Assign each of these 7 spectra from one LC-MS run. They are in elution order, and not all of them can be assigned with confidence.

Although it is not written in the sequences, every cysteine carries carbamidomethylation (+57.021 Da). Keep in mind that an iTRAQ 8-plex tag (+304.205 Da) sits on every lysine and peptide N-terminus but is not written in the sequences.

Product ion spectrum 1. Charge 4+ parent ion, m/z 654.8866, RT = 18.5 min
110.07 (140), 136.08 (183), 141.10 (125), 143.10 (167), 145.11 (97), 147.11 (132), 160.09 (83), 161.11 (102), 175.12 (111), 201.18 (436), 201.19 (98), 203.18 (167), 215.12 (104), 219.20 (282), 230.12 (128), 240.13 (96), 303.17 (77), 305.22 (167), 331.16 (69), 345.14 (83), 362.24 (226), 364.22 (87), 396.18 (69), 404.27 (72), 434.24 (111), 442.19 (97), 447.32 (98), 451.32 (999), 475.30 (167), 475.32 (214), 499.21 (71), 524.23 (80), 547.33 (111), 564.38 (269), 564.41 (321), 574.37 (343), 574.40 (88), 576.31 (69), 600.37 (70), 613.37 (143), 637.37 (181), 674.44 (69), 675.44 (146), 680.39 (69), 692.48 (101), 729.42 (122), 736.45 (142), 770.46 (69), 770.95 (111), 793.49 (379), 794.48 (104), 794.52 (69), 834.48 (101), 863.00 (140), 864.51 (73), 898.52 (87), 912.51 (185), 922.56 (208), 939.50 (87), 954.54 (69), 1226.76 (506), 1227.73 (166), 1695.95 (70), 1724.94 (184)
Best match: GIVYGKPTN[Deamidated]QGVTQLK (0.90); alternatively GIVYGKPTNQ[Deamidated]GVTQLK (0.05)
The fragments leave the site open.
Mass error: -9.2 ppm; Explained intensity: 36%
Matched peaks under the best match:
110.07 140 unknown
136.08 183 imm(Y)
141.10 125 unknown
143.10 167 unknown
145.11 97 unknown
147.11 132 unknown
160.09 83 unknown
161.11 102 unknown
175.12 111 unknown
201.18 436 unknown
201.19 98 unknown
203.18 167 unknown
215.12 104 unknown
219.20 282 unknown
230.12 128 unknown
240.13 96 unknown
303.17 77 unknown
305.22 167 unknown
331.16 69 unknown
345.14 83 unknown
362.24 226 b(1)
364.22 87 unknown
396.18 69 unknown
404.27 72 unknown
434.24 111 unknown
442.19 97 unknown
447.32 98 a(2)
451.32 999 y(1)
475.30 167 y(6) 2+
475.32 214 b(2)
499.21 71 unknown
524.23 80 unknown
547.33 111 unknown
564.38 269 unknown
564.41 321 y(2)
574.37 343 unknown
574.40 88 b(3)
576.31 69 unknown
600.37 70 unknown
613.37 143 unknown
637.37 181 unknown
674.44 69 unknown
675.44 146 y(3)-NH3
680.39 69 unknown
692.48 101 unknown
729.42 122 unknown
736.45 142 unknown
770.46 69 b(9) 2+
770.95 111 unknown
793.49 379 unknown
794.48 104 b(5)
794.52 69 unknown
834.48 101 b(10) 2+
863.00 140 b(11) 2+
864.51 73 unknown
898.52 87 unknown
912.51 185 b(12) 2+
922.56 208 unknown
939.50 87 unknown
954.54 69 b(13)-NH3 2+
1226.76 506 b(6)
1227.73 166 unknown
1695.95 70 unknown
1724.94 184 unknown

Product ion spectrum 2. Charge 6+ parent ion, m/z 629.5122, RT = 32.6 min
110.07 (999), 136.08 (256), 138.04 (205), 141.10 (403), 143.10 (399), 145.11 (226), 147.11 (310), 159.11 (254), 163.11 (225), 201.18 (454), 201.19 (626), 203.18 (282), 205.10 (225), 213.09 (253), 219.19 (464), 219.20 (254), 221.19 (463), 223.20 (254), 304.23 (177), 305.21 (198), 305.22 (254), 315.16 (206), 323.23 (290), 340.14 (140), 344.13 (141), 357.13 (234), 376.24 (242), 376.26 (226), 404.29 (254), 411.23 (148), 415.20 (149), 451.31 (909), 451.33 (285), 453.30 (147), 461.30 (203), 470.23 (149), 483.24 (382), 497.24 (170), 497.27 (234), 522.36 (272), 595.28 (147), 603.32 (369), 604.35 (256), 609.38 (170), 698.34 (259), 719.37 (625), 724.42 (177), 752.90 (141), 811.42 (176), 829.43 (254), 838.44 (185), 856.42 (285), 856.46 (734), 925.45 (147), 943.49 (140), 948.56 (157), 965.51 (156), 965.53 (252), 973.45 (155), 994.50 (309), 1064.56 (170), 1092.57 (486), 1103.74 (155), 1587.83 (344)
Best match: ALN[Deamidated]DHHVLLEGTLLKPNMVTPGSDSAK picked at isotope +1 (0.55); alternatively ALN[Deamidated]DHHVLLEGTLLKPN[Deamidated]MVTPGSDSAK (0.35)
A deamidated peptide is hard to tell from a heavier isotope of the unmodified one.
Matched peaks under the best match:
110.07 999 imm(H)
136.08 256 unknown
138.04 205 unknown
141.10 403 unknown
143.10 399 unknown
145.11 226 unknown
147.11 310 unknown
159.11 254 unknown
163.11 225 unknown
201.18 454 unknown
201.19 626 unknown
203.18 282 unknown
205.10 225 unknown
213.09 253 unknown
219.19 464 unknown
219.20 254 unknown
221.19 463 unknown
223.20 254 unknown
304.23 177 unknown
305.21 198 unknown
305.22 254 unknown
315.16 206 unknown
323.23 290 unknown
340.14 140 unknown
344.13 141 unknown
357.13 234 unknown
376.24 242 unknown
376.26 226 unknown
404.29 254 unknown
411.23 148 unknown
415.20 149 unknown
451.31 909 y(1)
451.33 285 unknown
453.30 147 unknown
461.30 203 unknown
470.23 149 unknown
483.24 382 unknown
497.24 170 unknown
497.27 234 unknown
522.36 272 y(2)
595.28 147 unknown
603.32 369 b(8) 2+
604.35 256 b(3)
609.38 170 y(3)
698.34 259 unknown
719.37 625 b(4)
724.42 177 y(4)
752.90 141 b(11) 2+
811.42 176 unknown
829.43 254 unknown
838.44 185 b(5)-H2O
856.42 285 unknown
856.46 734 b(5)
925.45 147 unknown
943.49 140 unknown
948.56 157 unknown
965.51 156 y(7)
965.53 252 unknown
973.45 155 unknown
994.50 309 unknown
1064.56 170 unknown
1092.57 486 b(7)
1103.74 155 unknown
1587.83 344 b(12)-H2O

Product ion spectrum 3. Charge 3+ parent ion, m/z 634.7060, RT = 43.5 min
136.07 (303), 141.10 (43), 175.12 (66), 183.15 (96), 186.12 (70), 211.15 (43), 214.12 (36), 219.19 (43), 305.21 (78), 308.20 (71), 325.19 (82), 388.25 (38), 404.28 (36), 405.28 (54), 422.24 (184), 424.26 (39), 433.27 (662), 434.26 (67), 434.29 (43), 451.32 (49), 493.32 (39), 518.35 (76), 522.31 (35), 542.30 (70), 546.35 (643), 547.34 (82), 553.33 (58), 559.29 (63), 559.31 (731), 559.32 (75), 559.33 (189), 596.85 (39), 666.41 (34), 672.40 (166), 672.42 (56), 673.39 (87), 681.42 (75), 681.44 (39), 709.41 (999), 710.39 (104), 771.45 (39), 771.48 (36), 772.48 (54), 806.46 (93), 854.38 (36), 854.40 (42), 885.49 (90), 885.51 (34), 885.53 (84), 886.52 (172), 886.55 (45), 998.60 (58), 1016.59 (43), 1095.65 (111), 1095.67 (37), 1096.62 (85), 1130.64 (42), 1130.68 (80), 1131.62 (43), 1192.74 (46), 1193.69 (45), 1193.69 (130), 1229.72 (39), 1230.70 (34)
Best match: QIYPPINVLPSLSR picked at isotope +1 (0.90)
Explained intensity: 60%
Matched peaks:
136.07 303 imm(Y)
141.10 43 unknown
175.12 66 y(1)
183.15 96 unknown
186.12 70 int. NV-CO
211.15 43 unknown
214.12 36 int. NV
219.19 43 unknown
305.21 78 whole tag
308.20 71 unknown
325.19 82 unknown
388.25 38 unknown
404.28 36 unknown
405.28 54 a(1)
422.24 184 int. PPIN
424.26 39 unknown
433.27 662 b(1)
434.26 67 y(8)-H2O 2+
434.29 43 unknown
451.32 49 unknown
493.32 39 unknown
518.35 76 a(2)
522.31 35 unknown
542.30 70 y(5)-NH3
546.35 643 b(2)
547.34 82 unknown
553.33 58 unknown
559.29 63 unknown
559.31 731 unknown
559.32 75 y(5)
559.33 189 unknown
596.85 39 y(11) 2+
666.41 34 unknown
672.40 166 y(6)
672.42 56 unknown
673.39 87 unknown
681.42 75 a(3)
681.44 39 unknown
709.41 999 b(3)
710.39 104 unknown
771.45 39 unknown
771.48 36 y(7)
772.48 54 y(7) 13C
806.46 93 b(4)
854.38 36 unknown
854.40 42 unknown
885.49 90 unknown
885.51 34 y(8)
885.53 84 unknown
886.52 172 y(8) 13C
886.55 45 unknown
998.60 58 y(9)
1016.59 43 b(6)
1095.65 111 y(10)
1095.67 37 unknown
1096.62 85 unknown
1130.64 42 b(7)
1130.68 80 unknown
1131.62 43 unknown
1192.74 46 unknown
1193.69 45 unknown
1193.69 130 unknown
1229.72 39 b(8)
1230.70 34 unknown

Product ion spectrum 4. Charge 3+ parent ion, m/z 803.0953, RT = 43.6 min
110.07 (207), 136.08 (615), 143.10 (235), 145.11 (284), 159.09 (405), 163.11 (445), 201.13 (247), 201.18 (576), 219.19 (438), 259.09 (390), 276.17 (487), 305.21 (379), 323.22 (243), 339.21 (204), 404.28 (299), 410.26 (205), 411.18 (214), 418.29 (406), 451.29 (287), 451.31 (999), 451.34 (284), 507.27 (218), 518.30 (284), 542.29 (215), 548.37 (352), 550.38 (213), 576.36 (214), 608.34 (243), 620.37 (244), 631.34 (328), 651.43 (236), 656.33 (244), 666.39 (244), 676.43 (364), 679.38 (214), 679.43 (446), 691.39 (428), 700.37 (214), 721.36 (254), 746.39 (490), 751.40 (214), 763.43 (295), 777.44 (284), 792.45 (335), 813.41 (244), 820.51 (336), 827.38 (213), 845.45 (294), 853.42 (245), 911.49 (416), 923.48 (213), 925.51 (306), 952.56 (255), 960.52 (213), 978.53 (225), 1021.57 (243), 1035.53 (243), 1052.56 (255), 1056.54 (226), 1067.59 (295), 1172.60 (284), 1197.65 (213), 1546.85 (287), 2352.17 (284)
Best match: TAVDTWGTVDVLVN[Deamidated]NAGITR (0.65); alternatively TAVDTWGTVDVLVNNAGITR picked at isotope +1 (0.10); alternatively TAVDTWGTVDVLVNN[Deamidated]AGITR (0.05)
Matched peaks under the best match:
110.07 207 unknown
136.08 615 unknown
143.10 235 unknown
145.11 284 unknown
159.09 405 imm(W)
163.11 445 unknown
201.13 247 unknown
201.18 576 unknown
219.19 438 unknown
259.09 390 unknown
276.17 487 y(2)
305.21 379 unknown
323.22 243 unknown
339.21 204 unknown
404.28 299 unknown
410.26 205 unknown
411.18 214 unknown
418.29 406 unknown
451.29 287 unknown
451.31 999 unknown
451.34 284 unknown
507.27 218 unknown
518.30 284 unknown
542.29 215 unknown
548.37 352 a(3)
550.38 213 unknown
576.36 214 b(3)
608.34 243 unknown
620.37 244 unknown
631.34 328 y(6)
651.43 236 unknown
656.33 244 unknown
666.39 244 unknown
676.43 364 unknown
679.38 214 unknown
679.43 446 unknown
691.39 428 b(4)
700.37 214 unknown
721.36 254 unknown
746.39 490 y(7)
751.40 214 unknown
763.43 295 unknown
777.44 284 unknown
792.45 335 b(5)
813.41 244 unknown
820.51 336 unknown
827.38 213 unknown
845.45 294 y(8)
853.42 245 unknown
911.49 416 unknown
923.48 213 unknown
925.51 306 unknown
952.56 255 unknown
960.52 213 b(6)-H2O
978.53 225 b(6)
1021.57 243 unknown
1035.53 243 b(7)
1052.56 255 unknown
1056.54 226 unknown
1067.59 295 unknown
1172.60 284 unknown
1197.65 213 unknown
1546.85 287 unknown
2352.17 284 unknown

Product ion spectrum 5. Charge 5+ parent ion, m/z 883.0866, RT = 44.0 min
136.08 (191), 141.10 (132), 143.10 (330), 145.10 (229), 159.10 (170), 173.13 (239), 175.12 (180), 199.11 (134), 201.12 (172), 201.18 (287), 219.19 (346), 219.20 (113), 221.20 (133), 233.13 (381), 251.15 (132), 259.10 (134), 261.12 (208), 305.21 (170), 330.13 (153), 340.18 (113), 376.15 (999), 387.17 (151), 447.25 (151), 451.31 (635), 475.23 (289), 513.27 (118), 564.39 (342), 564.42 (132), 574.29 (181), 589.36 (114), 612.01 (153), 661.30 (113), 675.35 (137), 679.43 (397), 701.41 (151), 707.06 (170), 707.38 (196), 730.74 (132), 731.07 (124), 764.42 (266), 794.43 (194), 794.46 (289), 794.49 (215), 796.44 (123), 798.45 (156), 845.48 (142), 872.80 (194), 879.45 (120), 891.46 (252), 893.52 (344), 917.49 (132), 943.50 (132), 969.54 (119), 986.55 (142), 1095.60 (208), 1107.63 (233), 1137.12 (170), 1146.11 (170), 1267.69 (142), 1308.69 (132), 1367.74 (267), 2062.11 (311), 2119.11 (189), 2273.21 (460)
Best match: RQPEGPKPGFMVEGATLETVTPIPYDVVN[Deamidated]DLK (0.90)
Mass error: +1.2 ppm; Explained intensity: 48%
Matched peaks:
136.08 191 imm(Y)
141.10 132 unknown
143.10 330 unknown
145.10 229 unknown
159.10 170 unknown
173.13 239 unknown
175.12 180 unknown
199.11 134 unknown
201.12 172 unknown
201.18 287 unknown
219.19 346 unknown
219.20 113 unknown
221.20 133 unknown
233.13 381 unknown
251.15 132 unknown
259.10 134 unknown
261.12 208 unknown
305.21 170 whole tag
330.13 153 int. VN[Deamidated]D
340.18 113 unknown
376.15 999 int. PYD
387.17 151 unknown
447.25 151 unknown
451.31 635 y(1)
475.23 289 unknown
513.27 118 unknown
564.39 342 unknown
564.42 132 unknown
574.29 181 int. PYDVV
589.36 114 unknown
612.01 153 b(11) 3+
661.30 113 int. PGFMVE
675.35 137 unknown
679.43 397 y(3)
701.41 151 b(7) 2+
707.06 170 b(14) 3+
707.38 196 unknown
730.74 132 b(15) 3+
731.07 124 unknown
764.42 266 b(16) 3+
794.43 194 unknown
794.46 289 y(4)
794.49 215 unknown
796.44 123 unknown
798.45 156 b(4)-NH3
845.48 142 unknown
872.80 194 unknown
879.45 120 unknown
891.46 252 unknown
893.52 344 y(5)
917.49 132 unknown
943.50 132 unknown
969.54 119 b(6)
986.55 142 unknown
1095.60 208 b(15) 2+
1107.63 233 y(7)
1137.12 170 b(16)-H2O 2+
1146.11 170 b(16) 2+
1267.69 142 unknown
1308.69 132 b(19)-H2O 2+
1367.74 267 y(9)
2062.11 311 b(13)
2119.11 189 unknown
2273.21 460 b(16)-H2O

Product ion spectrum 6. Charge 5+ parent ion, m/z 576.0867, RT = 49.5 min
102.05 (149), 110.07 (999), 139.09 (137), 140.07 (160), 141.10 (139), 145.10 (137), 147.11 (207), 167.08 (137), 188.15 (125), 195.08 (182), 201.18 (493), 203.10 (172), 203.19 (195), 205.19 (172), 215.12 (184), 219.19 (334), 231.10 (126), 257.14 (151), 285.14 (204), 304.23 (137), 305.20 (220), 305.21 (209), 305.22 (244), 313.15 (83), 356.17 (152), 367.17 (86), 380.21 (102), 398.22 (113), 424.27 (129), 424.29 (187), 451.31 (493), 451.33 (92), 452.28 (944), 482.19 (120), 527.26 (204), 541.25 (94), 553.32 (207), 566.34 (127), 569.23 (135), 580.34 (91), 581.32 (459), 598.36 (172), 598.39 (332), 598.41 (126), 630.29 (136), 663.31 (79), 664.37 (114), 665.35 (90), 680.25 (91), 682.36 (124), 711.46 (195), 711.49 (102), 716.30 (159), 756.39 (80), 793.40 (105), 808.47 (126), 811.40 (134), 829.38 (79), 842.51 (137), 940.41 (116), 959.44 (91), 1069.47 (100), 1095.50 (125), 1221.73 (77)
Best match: FETEESN[Deamidated]GTAHFLEHMIFK (0.80); alternatively FETEESNGTAHFLEHMIFK picked at isotope +1 (0.10)
A deamidated peptide is hard to tell from a heavier isotope of the unmodified one.
Matched peaks under the best match:
102.05 149 imm(E)
110.07 999 imm(H)
139.09 137 unknown
140.07 160 unknown
141.10 139 unknown
145.10 137 unknown
147.11 207 unknown
167.08 137 unknown
188.15 125 unknown
195.08 182 unknown
201.18 493 unknown
203.10 172 unknown
203.19 195 unknown
205.19 172 unknown
215.12 184 unknown
219.19 334 unknown
231.10 126 unknown
257.14 151 unknown
285.14 204 unknown
304.23 137 unknown
305.20 220 unknown
305.21 209 whole tag
305.22 244 unknown
313.15 83 unknown
356.17 152 unknown
367.17 86 unknown
380.21 102 unknown
398.22 113 int. HFL
424.27 129 unknown
424.29 187 unknown
451.31 493 y(1)
451.33 92 unknown
452.28 944 b(1)
482.19 120 unknown
527.26 204 int. HFLE
541.25 94 unknown
553.32 207 a(2)
566.34 127 unknown
569.23 135 unknown
580.34 91 unknown
581.32 459 b(2)
598.36 172 unknown
598.39 332 y(2)
598.41 126 unknown
630.29 136 unknown
663.31 79 unknown
664.37 114 unknown
665.35 90 unknown
680.25 91 unknown
682.36 124 b(3)
711.46 195 y(3)
711.49 102 unknown
716.30 159 unknown
756.39 80 unknown
793.40 105 b(4)-H2O
808.47 126 unknown
811.40 134 b(4)
829.38 79 unknown
842.51 137 y(4)
940.41 116 unknown
959.44 91 unknown
1069.47 100 unknown
1095.50 125 unknown
1221.73 77 unknown

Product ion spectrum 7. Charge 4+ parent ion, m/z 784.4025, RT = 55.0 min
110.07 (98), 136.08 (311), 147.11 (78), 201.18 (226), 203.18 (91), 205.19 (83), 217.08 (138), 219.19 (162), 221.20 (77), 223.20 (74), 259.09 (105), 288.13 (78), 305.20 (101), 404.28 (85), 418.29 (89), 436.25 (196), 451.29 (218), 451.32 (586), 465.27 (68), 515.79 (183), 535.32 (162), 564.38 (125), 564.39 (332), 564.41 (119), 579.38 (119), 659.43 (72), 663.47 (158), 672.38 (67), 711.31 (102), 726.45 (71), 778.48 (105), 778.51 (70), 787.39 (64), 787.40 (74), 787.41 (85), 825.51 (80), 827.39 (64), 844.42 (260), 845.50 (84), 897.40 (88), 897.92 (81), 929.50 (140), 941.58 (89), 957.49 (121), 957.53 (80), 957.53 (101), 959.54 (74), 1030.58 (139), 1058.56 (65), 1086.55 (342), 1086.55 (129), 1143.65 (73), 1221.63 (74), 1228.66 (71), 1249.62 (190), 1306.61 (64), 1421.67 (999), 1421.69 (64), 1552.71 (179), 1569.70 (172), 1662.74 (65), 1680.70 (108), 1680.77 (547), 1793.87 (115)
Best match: MVHN[Deamidated]GIEYGDMQLISEAYDVLK (0.98)
Mass error: -3.7 ppm; Explained intensity: 54%
Matched peaks:
110.07 98 imm(H)
136.08 311 imm(Y)
147.11 78 unknown
201.18 226 unknown
203.18 91 unknown
205.19 83 unknown
217.08 138 int. SE
219.19 162 unknown
221.20 77 unknown
223.20 74 unknown
259.09 105 unknown
288.13 78 unknown
305.20 101 unknown
404.28 85 unknown
418.29 89 unknown
436.25 196 b(1)
451.29 218 unknown
451.32 586 y(1)
465.27 68 unknown
515.79 183 unknown
535.32 162 b(2)
564.38 125 unknown
564.39 332 y(2)
564.41 119 unknown
579.38 119 unknown
659.43 72 unknown
663.47 158 y(3)
672.38 67 b(3)
711.31 102 unknown
726.45 71 unknown
778.48 105 unknown
778.51 70 y(4)
787.39 64 unknown
787.40 74 unknown
787.41 85 b(4)
825.51 80 unknown
827.39 64 b(5)-NH3
844.42 260 b(5)
845.50 84 unknown
897.40 88 unknown
897.92 81 unknown
929.50 140 unknown
941.58 89 y(5)
957.49 121 unknown
957.53 80 b(6)
957.53 101 unknown
959.54 74 unknown
1030.58 139 unknown
1058.56 65 a(7)
1086.55 342 unknown
1086.55 129 b(7)
1143.65 73 unknown
1221.63 74 a(8)
1228.66 71 y(8)
1249.62 190 b(8)
1306.61 64 unknown
1421.67 999 b(10)
1421.69 64 unknown
1552.71 179 b(11)
1569.70 172 unknown
1662.74 65 b(12)-H2O
1680.70 108 unknown
1680.77 547 b(12)
1793.87 115 b(13)

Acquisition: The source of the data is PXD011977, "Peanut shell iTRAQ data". The material is from Arachis hypogaea. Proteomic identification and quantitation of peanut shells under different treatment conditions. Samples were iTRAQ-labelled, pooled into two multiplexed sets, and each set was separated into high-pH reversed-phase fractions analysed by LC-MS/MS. Experimental condition: run type: fraction series; material: shell; extract: high-pH reversed-phase peptide fraction; itraq channels: mixed treatment conditions. Digest: trypsin. Which instrument? TripleTOF 5600.